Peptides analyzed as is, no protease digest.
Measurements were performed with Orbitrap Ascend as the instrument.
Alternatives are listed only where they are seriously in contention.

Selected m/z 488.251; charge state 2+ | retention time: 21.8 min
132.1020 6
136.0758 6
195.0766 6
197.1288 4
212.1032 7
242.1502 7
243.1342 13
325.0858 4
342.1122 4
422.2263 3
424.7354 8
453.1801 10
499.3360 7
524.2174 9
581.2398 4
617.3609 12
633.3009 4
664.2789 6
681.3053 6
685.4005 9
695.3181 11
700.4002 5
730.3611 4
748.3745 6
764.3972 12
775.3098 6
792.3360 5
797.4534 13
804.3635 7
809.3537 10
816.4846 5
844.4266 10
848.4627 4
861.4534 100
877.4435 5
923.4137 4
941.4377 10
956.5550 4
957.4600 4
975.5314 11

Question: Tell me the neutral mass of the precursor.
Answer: Using (m/z − 1.00728) × 2, the mass is 974.487 Da.

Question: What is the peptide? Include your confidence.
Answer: NPM(+15.99)KAGTQL (secure)

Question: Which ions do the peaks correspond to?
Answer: 861.4534 (y8) | 797.4534 (y8-CH4SO) | 243.1342 (y2-NH3) | 617.3609 (y6) | 764.3972 (y7) | 844.4266 (y8-NH3) | 242.1502 (y2-H2O) | 212.1032 (b2) | 132.1020 (y1) | 195.0766 (b2-NH3) | 700.4002 (y7-CH4SO) | 342.1122 (b3-NH3) | 422.2263 (y8-H2O++)

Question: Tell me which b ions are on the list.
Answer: b2.

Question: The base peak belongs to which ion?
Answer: The annotation at m/z 861.4534 is y8, which stands for the last 8 residues (PMKAGTQL), charge 1+.

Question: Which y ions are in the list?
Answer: y1, y6, y7 and y8.

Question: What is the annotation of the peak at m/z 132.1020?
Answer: The signal at m/z 132.1020 corresponds to y1, namely the last residue (L), charge 1+.